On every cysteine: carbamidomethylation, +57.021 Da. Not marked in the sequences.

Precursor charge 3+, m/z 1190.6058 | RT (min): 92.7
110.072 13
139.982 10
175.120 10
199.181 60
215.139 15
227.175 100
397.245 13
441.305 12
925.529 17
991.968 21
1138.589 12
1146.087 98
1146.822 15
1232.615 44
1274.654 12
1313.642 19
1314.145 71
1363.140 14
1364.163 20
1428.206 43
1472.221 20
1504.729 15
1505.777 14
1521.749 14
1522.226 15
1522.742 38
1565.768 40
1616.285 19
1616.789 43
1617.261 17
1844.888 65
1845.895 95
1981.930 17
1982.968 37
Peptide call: ILLTSTSEVYGDPLIHPQDESYWGNVNPIGVR
Probability correct: 0.90
Modifications: none
Formula: C161H245N41O51
Precursor mass error: +3.3 ppm
Explained intensity: 40%
Cleavages seen: 8 of 31
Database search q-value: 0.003
Source protein: UDP-glucuronate decarboxylase (LOC101263507, A0A3Q7FZG5)
Organism: Solanum lycopersicum
Observed mass: 3568.796 Da
Identified fragments:
* 110.07 = imm. H
* 175.12 = y1
* 199.18 = a2
* 227.18 = b2
* 441.31 = b4
* 925.53 = y9
* 1146.09 = y20 2+
* 1274.65 = y11
* 1313.64 = y23 2+
* 1314.15 = b23-H2O 2+
* 1521.75 = y27 2+

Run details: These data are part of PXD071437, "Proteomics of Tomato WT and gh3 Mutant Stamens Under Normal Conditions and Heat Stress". The sample comes from Solanum lycopersicum. Digest: trypsin. The instrument used was Q Exactive.